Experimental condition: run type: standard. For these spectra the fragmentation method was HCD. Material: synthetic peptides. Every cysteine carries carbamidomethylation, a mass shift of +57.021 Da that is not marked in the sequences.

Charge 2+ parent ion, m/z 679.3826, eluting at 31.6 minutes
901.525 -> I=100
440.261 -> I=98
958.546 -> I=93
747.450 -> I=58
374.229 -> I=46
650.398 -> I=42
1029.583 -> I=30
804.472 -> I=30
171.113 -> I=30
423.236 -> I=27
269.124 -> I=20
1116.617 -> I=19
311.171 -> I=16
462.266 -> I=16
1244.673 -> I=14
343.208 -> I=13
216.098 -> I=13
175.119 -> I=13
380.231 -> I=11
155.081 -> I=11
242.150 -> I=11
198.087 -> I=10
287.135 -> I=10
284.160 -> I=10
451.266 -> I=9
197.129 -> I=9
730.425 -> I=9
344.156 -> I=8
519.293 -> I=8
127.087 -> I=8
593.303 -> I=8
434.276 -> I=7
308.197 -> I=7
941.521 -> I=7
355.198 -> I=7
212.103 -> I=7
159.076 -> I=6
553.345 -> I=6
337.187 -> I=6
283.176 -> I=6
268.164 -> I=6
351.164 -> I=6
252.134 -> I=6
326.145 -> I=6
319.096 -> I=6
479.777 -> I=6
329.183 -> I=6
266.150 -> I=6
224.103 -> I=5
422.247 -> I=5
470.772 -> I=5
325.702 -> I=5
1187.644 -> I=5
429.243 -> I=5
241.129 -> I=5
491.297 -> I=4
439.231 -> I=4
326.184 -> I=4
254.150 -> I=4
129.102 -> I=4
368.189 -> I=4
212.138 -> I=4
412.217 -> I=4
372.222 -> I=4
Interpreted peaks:
127.087 int GP-CO
155.081 int GP
159.076 int AS
171.113 b2
175.119 y1
198.087 int GAS-H2O
212.103 int GPG
216.098 int GAS
242.150 b3
252.134 int PGP
266.150 int PPA
287.135 int GASA
308.197 int PPL
311.171 b4-H2O
326.184 y3-NH3
329.183 b4
343.208 y3
374.229 y7^2+
422.247 y4-H2O
423.236 y4-NH3
439.231 b6-H2O
440.261 y4
451.266 y9^2+
479.777 y10^2+
553.345 y5
593.303 b8-H2O
650.398 y6
730.425 y7-NH3
747.450 y7
804.472 y8
901.525 y9
941.521 y10-NH3
958.546 y10
1029.583 y11
1116.617 y12
1187.644 y13
1244.673 y14
Leading candidate: IGASAGPGPPLPPAR - 0.99
Formula: C61H100N18O17; Backbone bonds with an ion: 13 of 14; Residues the ladder does not order: P13-A14